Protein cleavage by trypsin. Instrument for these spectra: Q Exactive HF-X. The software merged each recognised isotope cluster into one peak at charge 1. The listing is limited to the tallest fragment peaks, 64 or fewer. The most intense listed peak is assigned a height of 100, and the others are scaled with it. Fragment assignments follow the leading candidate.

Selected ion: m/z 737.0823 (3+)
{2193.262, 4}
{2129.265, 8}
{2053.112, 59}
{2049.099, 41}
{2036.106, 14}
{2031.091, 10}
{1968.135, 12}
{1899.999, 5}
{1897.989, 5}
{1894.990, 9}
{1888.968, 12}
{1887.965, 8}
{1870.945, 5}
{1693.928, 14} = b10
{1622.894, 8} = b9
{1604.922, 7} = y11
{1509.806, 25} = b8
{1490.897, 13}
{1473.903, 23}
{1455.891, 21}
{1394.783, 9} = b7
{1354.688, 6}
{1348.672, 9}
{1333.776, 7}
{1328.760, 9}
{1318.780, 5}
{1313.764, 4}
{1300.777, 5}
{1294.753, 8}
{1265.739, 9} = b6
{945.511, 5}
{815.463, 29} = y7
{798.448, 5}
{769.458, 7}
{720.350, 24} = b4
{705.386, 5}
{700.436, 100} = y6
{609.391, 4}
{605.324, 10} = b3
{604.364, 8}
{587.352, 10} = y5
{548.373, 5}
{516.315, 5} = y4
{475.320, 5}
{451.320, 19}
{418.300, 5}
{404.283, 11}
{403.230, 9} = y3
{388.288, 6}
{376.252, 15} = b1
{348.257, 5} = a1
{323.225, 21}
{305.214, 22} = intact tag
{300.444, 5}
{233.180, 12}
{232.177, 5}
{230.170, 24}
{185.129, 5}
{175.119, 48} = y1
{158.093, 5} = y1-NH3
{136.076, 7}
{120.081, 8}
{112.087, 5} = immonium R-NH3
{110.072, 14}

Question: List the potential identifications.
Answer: [TMTpro]-ANDDLK[TMTpro]EN[Deamidated]IAIVER
Posterior probability: 0.99
Alternative assignments: none close

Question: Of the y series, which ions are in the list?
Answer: y1, y3, y4, y5, y6, y7 and y11.